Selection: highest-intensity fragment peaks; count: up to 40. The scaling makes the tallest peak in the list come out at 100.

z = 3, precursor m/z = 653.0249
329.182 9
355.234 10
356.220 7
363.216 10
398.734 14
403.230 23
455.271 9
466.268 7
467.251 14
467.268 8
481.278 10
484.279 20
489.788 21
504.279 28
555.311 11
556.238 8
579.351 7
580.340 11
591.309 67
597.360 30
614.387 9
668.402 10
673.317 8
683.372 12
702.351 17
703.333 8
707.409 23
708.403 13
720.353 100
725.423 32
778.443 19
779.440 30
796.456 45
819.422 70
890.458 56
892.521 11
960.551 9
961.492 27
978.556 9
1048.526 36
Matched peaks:
m/z 403.230: y4
m/z 504.279: y5
m/z 591.309: y6
m/z 720.353: y7
m/z 819.422: y8
m/z 890.458: y9
m/z 961.492: y10
m/z 1048.526: y11
m/z 355.234: b3
m/z 484.279: b4
m/z 597.360: b5
m/z 725.423: b6
m/z 796.456: b7
m/z 329.182: y3-NH3
m/z 703.333: y7-NH3
m/z 466.268: b4-H2O
m/z 467.251: b4-NH3
m/z 579.351: b5-H2O
m/z 580.340: b5-NH3
m/z 707.409: b6-H2O
m/z 778.443: b7-H2O
m/z 892.521: b8-NH3
m/z 978.556: b9-H2O
m/z 356.220: int LLE
Top hit: QLLELQALSAAVESTGQAK, confident
Modified residues: none | Elemental formula: C84H145N23O30 | Cleavages seen: 13 of 18 | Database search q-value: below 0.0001

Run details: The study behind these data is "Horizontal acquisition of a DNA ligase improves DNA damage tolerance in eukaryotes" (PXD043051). The material is from Adineta vaga. Sample conditions: material: whole animal soluble protein extract. enzyme=trypsin. Acquired on timsTOF Pro.